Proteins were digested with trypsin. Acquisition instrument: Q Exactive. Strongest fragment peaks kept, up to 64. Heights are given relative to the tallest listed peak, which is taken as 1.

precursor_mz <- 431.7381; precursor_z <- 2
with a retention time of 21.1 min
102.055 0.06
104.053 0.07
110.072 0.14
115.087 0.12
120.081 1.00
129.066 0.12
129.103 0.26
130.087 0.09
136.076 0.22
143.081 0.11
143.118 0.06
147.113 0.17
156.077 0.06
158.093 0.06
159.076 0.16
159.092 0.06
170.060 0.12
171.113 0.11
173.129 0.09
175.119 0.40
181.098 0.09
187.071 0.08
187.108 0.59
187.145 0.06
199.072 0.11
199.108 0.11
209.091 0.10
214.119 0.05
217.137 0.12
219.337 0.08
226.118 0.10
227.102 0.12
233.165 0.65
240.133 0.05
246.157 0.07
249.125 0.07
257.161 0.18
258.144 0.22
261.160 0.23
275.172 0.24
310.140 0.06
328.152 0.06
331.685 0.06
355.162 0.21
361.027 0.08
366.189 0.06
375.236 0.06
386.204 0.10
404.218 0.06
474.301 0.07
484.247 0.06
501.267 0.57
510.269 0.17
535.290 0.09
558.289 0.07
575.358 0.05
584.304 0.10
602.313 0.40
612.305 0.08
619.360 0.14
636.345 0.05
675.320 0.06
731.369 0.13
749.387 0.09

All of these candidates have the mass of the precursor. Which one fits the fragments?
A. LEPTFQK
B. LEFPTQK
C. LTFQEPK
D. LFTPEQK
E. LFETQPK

Choose D, LFTPEQK. For the b and y ions, the match counts are 3 for A, 3 for B, 3 for C, 7 for D and 4 for E.

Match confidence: 99%
Annotated peaks:
  102.055 immonium E
  120.081 immonium F
  129.103 y1-H2O
  130.087 y1-NH3
  147.113 y1
  171.113 internal-TP-CO
  181.098 internal-TP-H2O
  199.108 internal-TP
  209.091 internal-PE-H2O
  227.102 internal-PE
  233.165 a2
  249.125 internal-FT
  257.161 y2-H2O
  258.144 y2-NH3
  261.160 b2
  275.172 y2
  310.140 internal-TPE-H2O
  328.152 internal-TPE
  355.162 internal-PEQ
  366.189 y6-H2O^2
  386.204 y3-H2O
  404.218 y3
  501.267 y4
  584.304 y5-H2O
  602.313 y5
  731.369 y6-H2O
  749.387 y6